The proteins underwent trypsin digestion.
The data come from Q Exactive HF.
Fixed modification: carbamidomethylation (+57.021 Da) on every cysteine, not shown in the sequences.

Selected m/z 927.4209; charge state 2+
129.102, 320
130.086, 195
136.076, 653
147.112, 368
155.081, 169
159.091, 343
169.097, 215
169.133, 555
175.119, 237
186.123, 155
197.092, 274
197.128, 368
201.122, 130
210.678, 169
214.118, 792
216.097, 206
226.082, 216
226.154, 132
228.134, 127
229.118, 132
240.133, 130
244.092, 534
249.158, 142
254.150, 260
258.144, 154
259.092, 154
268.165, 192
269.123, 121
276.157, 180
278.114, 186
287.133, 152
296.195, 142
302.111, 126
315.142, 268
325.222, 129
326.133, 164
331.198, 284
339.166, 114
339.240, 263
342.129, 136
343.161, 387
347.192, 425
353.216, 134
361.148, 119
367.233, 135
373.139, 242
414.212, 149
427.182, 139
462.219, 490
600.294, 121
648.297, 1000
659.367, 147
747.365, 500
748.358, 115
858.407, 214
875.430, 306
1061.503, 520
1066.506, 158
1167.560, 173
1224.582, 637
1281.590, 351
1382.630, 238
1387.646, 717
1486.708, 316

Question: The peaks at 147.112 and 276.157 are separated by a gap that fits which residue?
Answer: The difference is 129.045, which corresponds to glutamate (E), residue mass 129.043.

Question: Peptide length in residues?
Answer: Residues: 15.

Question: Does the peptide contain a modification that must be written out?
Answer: No.

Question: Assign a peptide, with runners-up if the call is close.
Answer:
1) VNEETGYWQVWDAEK (99%)

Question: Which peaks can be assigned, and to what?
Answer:
* 129.102 = y1-18
* 130.086 = y1-17
* 136.076 = imm. Y
* 147.112 = y1
* 159.091 = imm. W
* 186.123 = a2
* 197.092 = b2-17
* 214.118 = b2
* 216.097 = NE-28 internal
* 226.082 = NE-18 internal
* 228.134 = QV internal
* 244.092 = NE internal
* 258.144 = y2-18
* 259.092 = EE internal
* 276.157 = y2
* 302.111 = WD internal
* 315.142 = WQ internal
* 326.133 = b3-17
* 343.161 = b3
* 347.192 = y3
* 414.212 = WQV internal
* 462.219 = y4
* 600.294 = WQVW internal
* 648.297 = y5
* 747.365 = y6
* 875.430 = y7
* 1061.503 = y8
* 1281.590 = y10
* 1382.630 = y11

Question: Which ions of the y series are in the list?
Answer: y1, y2, y3, y4, y5, y6, y7, y8, y10 and y11.